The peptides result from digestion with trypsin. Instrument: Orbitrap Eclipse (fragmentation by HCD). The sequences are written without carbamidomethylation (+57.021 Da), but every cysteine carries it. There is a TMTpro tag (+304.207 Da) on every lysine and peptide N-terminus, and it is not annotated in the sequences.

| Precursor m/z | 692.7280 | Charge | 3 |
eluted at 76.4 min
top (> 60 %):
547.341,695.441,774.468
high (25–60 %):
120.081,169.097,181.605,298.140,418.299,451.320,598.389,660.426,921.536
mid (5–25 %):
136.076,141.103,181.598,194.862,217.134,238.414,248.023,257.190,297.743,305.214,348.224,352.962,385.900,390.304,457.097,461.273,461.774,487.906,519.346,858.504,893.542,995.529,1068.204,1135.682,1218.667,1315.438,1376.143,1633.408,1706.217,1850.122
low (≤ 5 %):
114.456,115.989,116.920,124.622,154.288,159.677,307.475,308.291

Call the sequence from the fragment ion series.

Precursor m/z 692.7280 at 3+ works out to 2075.162 Da neutral mass.

For the y series, read from the C-terminus and start from water plus a proton (19.018):
y1 451.320: +432.302 = K(+304.21)
y2 598.389: +147.069 = F
y3 695.441: +97.052 = P
y4 858.504: +163.063 = Y
Last y ion to whole peptide (MH+): 1217.67 = a gap that this step does not resolve

b ions, from the N-terminus, starting at a proton (1.007):
b1 418.299: +417.292 = L/I with the terminal +304.21
b2 547.341: +129.042 = E
b3 660.426: +113.085 = L/I
b4 774.468: +114.042 = N
b5 921.536: +147.068 = F
b ion 1218.667: +297.131 = a gap that this step does not resolve

Sequence with mass gaps: LELNF[297.131]YPFK. Read L as L or I.

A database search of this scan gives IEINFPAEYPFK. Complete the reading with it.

Gap 297.131 -> PAE (297.132)
Peptide mass: 2075.159 Da (calculated).

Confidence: 0.99
Peaks accounted for: {"imm. F": 120.081, "imm. Y": 136.076, "PA-CO internal": 141.103, "PA internal": 169.097, "PAE internal": 298.140, "whole tag": 305.214, "y3 2+": 348.224, "a1": 390.304, "b1": 418.299, "y1": 451.320, "a2": 519.346, "b2": 547.341, "y2": 598.389, "b3": 660.426, "y3": 695.441, "b4": 774.468, "y4": 858.504, "a5": 893.542, "b5": 921.536, "b8": 1218.667}